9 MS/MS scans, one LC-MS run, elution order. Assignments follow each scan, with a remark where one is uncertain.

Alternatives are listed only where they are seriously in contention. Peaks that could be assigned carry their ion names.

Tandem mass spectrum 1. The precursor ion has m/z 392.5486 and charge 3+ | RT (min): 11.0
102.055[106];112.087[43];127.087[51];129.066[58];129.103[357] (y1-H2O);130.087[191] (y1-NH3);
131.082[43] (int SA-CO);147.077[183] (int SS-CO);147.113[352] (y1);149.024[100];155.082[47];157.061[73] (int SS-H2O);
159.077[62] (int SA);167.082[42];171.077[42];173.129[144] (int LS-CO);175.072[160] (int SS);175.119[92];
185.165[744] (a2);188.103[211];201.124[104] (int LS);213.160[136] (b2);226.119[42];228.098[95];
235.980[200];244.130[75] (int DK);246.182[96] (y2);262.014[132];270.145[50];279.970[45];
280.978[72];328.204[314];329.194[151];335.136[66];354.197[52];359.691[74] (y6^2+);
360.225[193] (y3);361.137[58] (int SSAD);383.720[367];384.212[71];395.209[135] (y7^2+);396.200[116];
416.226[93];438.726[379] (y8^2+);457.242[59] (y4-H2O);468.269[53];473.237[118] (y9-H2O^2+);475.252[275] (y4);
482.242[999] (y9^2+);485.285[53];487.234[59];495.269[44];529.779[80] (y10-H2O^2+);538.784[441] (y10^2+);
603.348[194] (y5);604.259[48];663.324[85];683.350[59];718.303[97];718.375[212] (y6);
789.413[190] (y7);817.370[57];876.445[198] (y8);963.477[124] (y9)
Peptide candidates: {"VLSSADKN(+0.98)NVK": 0.95}
Share of listed intensity explained: 67%
Bonds covered: 10 of 10
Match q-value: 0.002
Observed mass: 1174.624 Da

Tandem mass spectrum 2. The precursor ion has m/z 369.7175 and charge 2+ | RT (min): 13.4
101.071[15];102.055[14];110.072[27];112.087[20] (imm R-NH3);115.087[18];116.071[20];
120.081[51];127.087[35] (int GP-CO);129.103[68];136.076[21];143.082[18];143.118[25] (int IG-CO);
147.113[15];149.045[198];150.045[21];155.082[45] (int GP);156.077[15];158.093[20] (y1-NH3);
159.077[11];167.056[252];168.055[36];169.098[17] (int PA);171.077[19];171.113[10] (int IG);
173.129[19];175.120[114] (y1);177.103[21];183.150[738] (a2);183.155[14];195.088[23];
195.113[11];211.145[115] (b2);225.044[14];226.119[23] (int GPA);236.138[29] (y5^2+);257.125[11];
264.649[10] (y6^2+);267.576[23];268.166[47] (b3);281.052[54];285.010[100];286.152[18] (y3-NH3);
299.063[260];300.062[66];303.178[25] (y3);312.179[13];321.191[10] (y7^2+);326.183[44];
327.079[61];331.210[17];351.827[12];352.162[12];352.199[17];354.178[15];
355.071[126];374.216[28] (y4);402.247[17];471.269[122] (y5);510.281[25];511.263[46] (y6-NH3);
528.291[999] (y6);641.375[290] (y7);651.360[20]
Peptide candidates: {"PIGPAGAR": 0.99}
Share of listed intensity explained: 61%
Bonds covered: 6 of 7
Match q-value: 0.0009
Observed mass: 737.420 Da
Cleavage: one end was not made by the enzyme

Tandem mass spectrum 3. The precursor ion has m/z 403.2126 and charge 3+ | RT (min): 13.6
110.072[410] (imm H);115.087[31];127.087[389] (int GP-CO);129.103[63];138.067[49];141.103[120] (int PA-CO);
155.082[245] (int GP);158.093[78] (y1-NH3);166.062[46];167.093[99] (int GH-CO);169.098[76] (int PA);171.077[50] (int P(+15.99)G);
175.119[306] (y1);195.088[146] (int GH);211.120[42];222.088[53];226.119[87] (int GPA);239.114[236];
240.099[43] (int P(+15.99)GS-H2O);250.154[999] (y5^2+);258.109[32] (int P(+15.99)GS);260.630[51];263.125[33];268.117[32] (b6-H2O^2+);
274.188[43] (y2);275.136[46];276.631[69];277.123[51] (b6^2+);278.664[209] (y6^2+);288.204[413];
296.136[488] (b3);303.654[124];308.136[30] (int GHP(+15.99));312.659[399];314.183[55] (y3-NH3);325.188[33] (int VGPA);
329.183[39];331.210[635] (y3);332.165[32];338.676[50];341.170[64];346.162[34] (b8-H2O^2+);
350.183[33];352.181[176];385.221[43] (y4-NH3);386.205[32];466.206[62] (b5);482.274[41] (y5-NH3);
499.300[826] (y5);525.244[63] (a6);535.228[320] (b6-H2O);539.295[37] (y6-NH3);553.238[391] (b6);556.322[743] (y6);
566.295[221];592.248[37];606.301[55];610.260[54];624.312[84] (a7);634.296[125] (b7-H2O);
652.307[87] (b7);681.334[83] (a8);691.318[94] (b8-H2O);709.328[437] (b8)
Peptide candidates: {"TGHP(+15.99)GSVGPAGVR": 0.70}
Observed mass: 1206.616 Da

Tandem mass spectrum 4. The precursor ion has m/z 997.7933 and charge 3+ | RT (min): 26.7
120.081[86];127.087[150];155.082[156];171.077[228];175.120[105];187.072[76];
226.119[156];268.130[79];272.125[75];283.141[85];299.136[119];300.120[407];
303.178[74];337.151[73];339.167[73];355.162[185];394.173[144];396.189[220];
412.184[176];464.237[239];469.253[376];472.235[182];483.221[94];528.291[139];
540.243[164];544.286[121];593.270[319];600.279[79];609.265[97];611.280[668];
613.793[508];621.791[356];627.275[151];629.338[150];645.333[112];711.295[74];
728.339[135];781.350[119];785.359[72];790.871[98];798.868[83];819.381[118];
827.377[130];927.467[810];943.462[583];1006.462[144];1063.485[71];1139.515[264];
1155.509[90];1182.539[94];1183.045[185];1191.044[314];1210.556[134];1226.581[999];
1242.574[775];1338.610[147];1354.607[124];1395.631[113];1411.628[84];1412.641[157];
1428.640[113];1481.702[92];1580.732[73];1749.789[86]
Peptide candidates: unidentified
Observed mass: 2990.358 Da

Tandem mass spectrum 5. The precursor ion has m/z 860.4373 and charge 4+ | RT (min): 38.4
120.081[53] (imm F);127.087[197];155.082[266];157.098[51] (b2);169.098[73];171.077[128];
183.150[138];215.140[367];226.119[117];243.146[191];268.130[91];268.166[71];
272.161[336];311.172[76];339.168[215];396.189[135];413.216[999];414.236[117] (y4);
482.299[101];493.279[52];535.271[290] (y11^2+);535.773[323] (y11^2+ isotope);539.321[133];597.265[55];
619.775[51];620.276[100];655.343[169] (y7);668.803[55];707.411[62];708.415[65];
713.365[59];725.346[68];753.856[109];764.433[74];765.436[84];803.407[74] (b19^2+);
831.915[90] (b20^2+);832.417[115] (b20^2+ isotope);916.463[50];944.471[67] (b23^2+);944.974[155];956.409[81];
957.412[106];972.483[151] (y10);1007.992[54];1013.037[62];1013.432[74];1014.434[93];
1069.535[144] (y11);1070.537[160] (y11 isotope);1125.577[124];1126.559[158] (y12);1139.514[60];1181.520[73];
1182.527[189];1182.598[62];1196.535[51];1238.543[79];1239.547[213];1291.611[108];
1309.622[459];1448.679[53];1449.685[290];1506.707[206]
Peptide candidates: {"VGAP(+15.99)GPAGARGSDGSVGPVGPAGPIGSAGPP(+15.99)GFP(+15.99)GAP(+15.99)GPK": 0.35}
Observed mass: 3437.720 Da

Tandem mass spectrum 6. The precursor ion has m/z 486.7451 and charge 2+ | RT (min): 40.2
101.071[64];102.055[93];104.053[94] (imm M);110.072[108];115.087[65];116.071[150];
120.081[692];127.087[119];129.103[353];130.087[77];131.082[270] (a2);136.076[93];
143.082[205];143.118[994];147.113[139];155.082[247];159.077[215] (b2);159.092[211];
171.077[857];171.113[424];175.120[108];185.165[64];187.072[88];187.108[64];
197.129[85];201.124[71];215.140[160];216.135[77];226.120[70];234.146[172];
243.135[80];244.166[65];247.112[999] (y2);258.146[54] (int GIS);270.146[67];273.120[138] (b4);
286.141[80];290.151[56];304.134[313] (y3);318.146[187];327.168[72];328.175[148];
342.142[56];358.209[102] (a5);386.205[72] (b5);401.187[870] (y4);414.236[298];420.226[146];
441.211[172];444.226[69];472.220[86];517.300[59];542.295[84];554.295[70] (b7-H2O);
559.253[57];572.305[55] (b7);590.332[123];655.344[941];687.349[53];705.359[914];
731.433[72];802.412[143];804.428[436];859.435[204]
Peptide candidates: {"SAGGISVPGPM": 0.99}
Share of listed intensity explained: 24%
Bonds covered: 6 of 10
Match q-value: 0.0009
Observed mass: 971.476 Da
Cleavage: one end was not made by the enzyme

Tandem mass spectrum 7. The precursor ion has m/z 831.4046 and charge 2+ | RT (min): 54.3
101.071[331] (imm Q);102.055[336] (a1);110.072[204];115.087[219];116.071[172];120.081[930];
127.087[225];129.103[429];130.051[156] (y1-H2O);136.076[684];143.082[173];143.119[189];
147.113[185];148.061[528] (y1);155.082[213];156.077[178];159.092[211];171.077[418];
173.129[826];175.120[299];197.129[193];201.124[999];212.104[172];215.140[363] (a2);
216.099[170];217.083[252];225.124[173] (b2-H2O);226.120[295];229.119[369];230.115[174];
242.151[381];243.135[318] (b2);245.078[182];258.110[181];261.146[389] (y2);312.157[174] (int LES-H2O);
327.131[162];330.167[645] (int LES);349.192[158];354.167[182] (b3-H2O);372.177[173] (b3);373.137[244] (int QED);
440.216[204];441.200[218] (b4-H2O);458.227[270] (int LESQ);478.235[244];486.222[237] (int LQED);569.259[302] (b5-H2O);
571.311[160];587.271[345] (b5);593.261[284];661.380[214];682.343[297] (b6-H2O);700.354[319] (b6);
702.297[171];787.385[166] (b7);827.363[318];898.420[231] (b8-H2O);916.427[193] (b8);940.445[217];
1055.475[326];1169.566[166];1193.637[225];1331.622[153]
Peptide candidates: {"ELESQISELQEDLE": 0.90}
Share of listed intensity explained: 36%
Bonds covered: 8 of 13
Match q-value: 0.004
Observed mass: 1660.795 Da
Cleavage: one end was not made by the enzyme

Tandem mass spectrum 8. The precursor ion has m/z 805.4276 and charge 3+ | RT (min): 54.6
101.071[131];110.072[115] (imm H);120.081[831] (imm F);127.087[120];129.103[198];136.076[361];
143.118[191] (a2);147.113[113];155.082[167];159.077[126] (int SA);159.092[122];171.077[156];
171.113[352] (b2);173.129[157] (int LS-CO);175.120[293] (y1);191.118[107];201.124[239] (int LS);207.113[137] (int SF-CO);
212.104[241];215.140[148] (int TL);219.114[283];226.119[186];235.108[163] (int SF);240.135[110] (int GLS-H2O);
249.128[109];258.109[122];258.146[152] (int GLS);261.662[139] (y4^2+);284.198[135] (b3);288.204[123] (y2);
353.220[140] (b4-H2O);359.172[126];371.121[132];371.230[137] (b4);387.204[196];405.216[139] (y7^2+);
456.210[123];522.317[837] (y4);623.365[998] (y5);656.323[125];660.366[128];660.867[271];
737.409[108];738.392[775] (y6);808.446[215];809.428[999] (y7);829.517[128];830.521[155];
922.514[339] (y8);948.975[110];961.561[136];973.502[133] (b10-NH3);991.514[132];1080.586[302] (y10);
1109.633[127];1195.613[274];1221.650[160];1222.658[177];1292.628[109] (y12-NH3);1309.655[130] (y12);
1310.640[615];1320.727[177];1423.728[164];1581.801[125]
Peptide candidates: {"LGLSFNSISAIDNGTLAN(+0.98)TPHLR isolated at M+2": 0.90}
Share of listed intensity explained: 57%
Bonds covered: 12 of 22
Protein match: Decorin (DCN, A0A8C8WQU8)
Location: 251-273
Observed mass: 2413.261 Da (M+2 peak)

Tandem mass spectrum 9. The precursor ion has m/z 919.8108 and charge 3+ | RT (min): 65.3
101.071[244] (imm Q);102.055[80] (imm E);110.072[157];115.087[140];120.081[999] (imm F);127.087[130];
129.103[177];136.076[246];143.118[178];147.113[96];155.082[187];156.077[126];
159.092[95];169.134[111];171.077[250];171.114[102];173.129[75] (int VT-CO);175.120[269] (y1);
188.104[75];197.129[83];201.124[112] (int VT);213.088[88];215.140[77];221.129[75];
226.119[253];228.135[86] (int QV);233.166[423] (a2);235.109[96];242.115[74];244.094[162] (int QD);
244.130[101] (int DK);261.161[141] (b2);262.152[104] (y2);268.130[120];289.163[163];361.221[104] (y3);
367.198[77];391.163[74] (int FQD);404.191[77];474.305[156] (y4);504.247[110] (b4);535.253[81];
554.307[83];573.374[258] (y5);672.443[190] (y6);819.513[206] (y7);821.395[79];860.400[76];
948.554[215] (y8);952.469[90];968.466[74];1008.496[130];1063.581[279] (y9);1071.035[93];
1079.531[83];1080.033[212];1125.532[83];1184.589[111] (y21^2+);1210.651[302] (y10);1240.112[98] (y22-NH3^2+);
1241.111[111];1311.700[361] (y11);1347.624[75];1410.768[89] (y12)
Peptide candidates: {"IFQDLDADKDGQVTFDEFVVLVSR isolated at M+1": 0.85}
Share of listed intensity explained: 54%
Bonds covered: 15 of 23
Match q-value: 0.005
Observed mass: 2756.411 Da (M+1 peak)

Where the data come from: Recorded for this sample: organism: Panthera tigris; material: bone; setting: modern museum specimen; extract: ammonium bicarbonate extraction, trypsin digestion. The proteins had been digested by trypsin. Fragment spectra were generated by HCD and measured on Orbitrap Exploris 480.